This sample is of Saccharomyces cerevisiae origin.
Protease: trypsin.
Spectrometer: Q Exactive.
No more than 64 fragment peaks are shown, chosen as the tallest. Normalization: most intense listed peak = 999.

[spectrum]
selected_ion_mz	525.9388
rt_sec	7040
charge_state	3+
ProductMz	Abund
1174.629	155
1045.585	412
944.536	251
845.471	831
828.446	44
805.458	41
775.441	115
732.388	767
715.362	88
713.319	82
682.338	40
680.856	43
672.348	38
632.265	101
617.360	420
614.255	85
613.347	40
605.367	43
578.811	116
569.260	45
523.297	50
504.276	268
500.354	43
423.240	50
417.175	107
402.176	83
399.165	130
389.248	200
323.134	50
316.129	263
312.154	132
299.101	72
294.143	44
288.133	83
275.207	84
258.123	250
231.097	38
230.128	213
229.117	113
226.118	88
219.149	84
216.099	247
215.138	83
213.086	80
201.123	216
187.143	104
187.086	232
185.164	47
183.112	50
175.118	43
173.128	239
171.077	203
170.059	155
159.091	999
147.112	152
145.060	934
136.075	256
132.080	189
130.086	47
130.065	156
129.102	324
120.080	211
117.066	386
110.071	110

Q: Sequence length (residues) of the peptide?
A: It has 14 residues.

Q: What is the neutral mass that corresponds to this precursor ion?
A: Subtract 1.00728 from the m/z and multiply the result by 3: 1574.795 Da.

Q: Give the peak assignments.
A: {"147.112": "y1 +K", "275.207": "y2 +K", "389.248": "y3 +N", "504.276": "y4 +D", "617.360": "y5 +L", "732.388": "y6 +D", "845.471": "y7 +L", "423.240": "y7(2+)", "944.536": "y8 +V", "1045.585": "y9 +T", "523.297": "y9(2+)", "1174.629": "y10 +E", "680.856": "y11(2+) +W", "145.060": "b2 +SG", "216.099": "b3 +A", "402.176": "b4 +W", "632.265": "b6 +ET", "129.102": "y1-18", "130.086": "y1-17", "828.446": "y7-17", "578.811": "y10-18(2+)", "672.348": "y11-17(2+)", "614.255": "b6-18", "713.319": "b7-18", "117.066": "a2", "173.128": "int TV-28", "183.112": "int TV-18", "201.123": "int TV", "213.086": "int ET-18", "229.117": "int LD", "230.128": "int AW-28", "231.097": "int ET", "258.123": "int AW", "288.133": "int WE-28", "316.129": "int WE", "399.165": "int WET-18", "417.175": "int WET", "159.091": "imm(W)"}

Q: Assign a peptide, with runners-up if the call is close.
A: SGAWETVLDLDNKK
Chance of being right: 0.99
Other contenders: -

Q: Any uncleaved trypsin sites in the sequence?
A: It contains 1, located after K13.